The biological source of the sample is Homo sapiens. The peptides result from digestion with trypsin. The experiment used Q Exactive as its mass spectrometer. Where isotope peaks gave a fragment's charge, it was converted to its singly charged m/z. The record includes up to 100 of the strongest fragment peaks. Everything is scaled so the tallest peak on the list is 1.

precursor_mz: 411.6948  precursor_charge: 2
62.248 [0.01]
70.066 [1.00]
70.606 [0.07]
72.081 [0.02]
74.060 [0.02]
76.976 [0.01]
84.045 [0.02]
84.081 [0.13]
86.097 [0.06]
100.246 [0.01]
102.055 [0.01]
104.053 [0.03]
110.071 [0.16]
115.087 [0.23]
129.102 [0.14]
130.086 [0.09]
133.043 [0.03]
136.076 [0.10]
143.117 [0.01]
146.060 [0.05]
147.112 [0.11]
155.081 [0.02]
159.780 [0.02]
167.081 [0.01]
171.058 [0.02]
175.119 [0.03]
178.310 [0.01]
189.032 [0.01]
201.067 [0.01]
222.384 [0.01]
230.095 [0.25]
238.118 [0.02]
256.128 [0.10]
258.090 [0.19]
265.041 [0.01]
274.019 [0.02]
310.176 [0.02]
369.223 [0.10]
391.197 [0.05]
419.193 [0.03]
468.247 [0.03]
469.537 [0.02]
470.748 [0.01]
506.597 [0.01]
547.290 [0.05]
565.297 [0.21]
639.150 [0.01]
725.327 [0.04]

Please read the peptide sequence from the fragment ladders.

A precursor at m/z 411.6948 with charge 2+ means a neutral mass of 821.375 Da.

y ions, from the C-terminus, starting at water plus a proton (19.018):
y1 147.112: +128.094 = K
y2 310.176: +163.064 = Y
y4 468.247: +158.071 = a mass that would fit A + S, or G + T
y5 565.297: +97.050 = P
y6 725.327: +160.030 = C(+57.02)
MH+ exceeds the last y ion by 97.06, corresponding to P

These singly charged ions give only part of the sequence: PC[Carbamidomethyl]P[158.071 Da]YK.

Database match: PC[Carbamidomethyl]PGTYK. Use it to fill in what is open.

- GT: calculated 158.069, observed 158.071
Total: 821.374 Da calculated, 821.375 Da from the precursor.

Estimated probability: 98%
Assigned peaks: 147.112 -> y1 | 310.176 -> y2 | 468.247 -> y4 | 565.297 -> y5 | 725.327 -> y6 | 258.090 -> b2 | 129.102 -> y1-H2O | 130.086 -> y1-NH3 | 547.290 -> y5-H2O | 230.095 -> a2 | 155.081 -> internal-PG | 238.118 -> internal-PGT-H2O | 256.128 -> internal-PGT | 419.193 -> internal-PGTY | 70.066 -> imm P | 74.060 -> imm T | 84.081 -> imm K-NH3 | 133.043 -> imm C(cam) | 136.076 -> imm Y